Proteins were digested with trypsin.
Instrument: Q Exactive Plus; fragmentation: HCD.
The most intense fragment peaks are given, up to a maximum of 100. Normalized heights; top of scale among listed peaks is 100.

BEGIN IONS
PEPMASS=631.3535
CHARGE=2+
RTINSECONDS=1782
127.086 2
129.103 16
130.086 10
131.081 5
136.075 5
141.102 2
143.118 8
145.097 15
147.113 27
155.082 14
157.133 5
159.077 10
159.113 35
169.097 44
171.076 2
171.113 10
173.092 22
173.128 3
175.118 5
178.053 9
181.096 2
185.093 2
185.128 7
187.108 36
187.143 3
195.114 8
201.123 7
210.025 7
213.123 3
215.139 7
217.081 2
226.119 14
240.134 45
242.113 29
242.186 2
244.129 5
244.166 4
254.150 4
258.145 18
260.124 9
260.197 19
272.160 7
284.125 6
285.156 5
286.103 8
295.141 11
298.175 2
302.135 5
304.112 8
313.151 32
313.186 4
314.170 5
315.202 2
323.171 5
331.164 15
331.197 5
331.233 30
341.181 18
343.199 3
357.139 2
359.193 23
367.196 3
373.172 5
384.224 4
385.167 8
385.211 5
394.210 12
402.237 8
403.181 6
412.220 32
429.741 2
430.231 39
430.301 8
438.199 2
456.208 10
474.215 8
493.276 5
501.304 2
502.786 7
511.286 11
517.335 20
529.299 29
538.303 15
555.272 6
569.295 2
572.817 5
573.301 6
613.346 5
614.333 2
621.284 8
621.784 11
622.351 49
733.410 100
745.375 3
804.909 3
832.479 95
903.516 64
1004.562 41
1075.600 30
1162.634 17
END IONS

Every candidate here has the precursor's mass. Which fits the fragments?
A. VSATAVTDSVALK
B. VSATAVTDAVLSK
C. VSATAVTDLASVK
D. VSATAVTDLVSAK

A
Ion types: b and y; matched: 19 for A, 16 for B, 16 for C and 16 for D.

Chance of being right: 99%
Assigned peaks:
129.103,y1-H2O+
130.086,y1-NH3+
131.081,int SA-CO
143.118,int AV-CO
145.097,int AT-CO
147.113,y1+
155.082,int AT-H2O
157.133,int AL-CO
159.077,int SA
159.113,a2+
169.097,b2-H2O+
171.113,int AV
173.092,int AT
173.128,int VT-CO
185.128,int AL
187.108,b2+
201.123,int VT
217.081,int TD
226.119,int ATA-H2O
240.134,b3-H2O+
242.113,int SAT-H2O
242.186,y2-H2O+
244.129,int ATA
254.150,int TAV-H2O
258.145,b3+
260.124,int SAT
260.197,y2+
272.160,int TAV
284.125,int DSV-H2O
286.103,int TDS-H2O
302.135,int DSV
304.112,int TDS
331.164,int SATA
331.197,a4+
331.233,y3+
341.181,b4-H2O+
343.199,int ATAV
359.193,b4+
373.172,int DSVA
402.237,a5+
403.181,int VTDS
412.220,b5-H2O+
430.231,b5+
430.301,y4+
501.304,a6+
502.786,y10++
511.286,b6-H2O+
517.335,y5+
529.299,b6+
538.303,y11++
572.817,y12-H2O++
573.301,y12-NH3++
622.351,p-H2O++
733.410,y7+
745.375,b8+
832.479,y8+
903.516,y9+
1004.562,y10+
1075.600,y11+
1162.634,y12+